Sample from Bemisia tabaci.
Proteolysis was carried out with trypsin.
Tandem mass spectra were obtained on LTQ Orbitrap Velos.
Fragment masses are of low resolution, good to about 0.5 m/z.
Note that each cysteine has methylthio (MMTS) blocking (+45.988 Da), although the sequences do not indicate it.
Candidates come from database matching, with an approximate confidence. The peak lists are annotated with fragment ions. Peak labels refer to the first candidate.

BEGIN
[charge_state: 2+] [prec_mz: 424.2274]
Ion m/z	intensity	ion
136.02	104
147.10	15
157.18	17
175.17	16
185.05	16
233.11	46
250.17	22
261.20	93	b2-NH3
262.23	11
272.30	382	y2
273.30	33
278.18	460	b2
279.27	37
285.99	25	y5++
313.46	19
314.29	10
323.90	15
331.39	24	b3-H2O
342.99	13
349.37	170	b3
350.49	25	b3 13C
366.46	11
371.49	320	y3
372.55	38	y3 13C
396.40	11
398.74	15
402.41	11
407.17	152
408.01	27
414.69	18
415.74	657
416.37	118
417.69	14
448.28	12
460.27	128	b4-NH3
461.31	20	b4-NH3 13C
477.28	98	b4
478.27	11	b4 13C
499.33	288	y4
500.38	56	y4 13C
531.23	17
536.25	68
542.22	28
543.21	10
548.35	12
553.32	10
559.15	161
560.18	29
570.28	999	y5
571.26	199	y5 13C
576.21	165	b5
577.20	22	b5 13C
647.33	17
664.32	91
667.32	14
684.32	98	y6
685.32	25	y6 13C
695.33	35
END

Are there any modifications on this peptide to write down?
None to report.

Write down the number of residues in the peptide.
A total of 7 residues.

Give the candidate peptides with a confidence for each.
YNAQVPR
Probability: 90%